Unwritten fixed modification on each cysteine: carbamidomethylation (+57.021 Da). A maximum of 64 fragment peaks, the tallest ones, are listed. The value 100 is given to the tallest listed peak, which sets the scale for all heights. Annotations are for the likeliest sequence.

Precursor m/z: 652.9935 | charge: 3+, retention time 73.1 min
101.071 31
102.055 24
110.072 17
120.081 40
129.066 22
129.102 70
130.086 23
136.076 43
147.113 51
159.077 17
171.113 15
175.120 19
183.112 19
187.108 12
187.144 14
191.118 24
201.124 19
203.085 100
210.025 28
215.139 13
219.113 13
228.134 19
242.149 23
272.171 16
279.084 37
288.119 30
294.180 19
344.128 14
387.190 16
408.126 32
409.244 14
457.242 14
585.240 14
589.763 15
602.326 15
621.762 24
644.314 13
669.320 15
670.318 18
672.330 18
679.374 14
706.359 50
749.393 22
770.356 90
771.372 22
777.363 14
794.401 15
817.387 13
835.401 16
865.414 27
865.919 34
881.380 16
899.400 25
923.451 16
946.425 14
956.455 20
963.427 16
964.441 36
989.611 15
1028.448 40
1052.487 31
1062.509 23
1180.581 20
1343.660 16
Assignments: 147.113 -> y1 | 409.244 -> y3 | 679.374 -> y6 | 794.401 -> y7 | 923.451 -> y8 | 1052.487 -> y9 | 1180.581 -> y10 | 1343.660 -> y11 | 672.330 -> y11²⁺ | 865.414 -> y15²⁺ | 129.066 -> b2 | 228.134 -> b3 | 777.363 -> b8 | 129.102 -> y1-H2O | 130.086 -> y1-NH3 | 101.071 -> a2 | 288.119 -> SAE internal | 387.190 -> KEE internal | 102.055 -> imm(E) | 136.076 -> imm(Y) | 865.919 -> y15²⁺+i
Rank 1: GAVSAEVYKEEDAAQYVK
Conf.: 90%
PTMs: none; Chemical formula: C86H133N21O31; Error: +5.6 ppm; Backbone bonds with an ion: 10 of 17; Observed mass: 1955.959 Da; Order taken from the database: G1-A2, S4-V7, A13-Q15, Y16-V17

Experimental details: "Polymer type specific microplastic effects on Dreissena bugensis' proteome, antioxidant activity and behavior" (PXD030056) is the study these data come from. In terms of species, the sample is from Dreissena rostriformis bugensis. Sample details: material: digestive gland. Digested with trypsin. Which instrument? Q Exactive HF-X.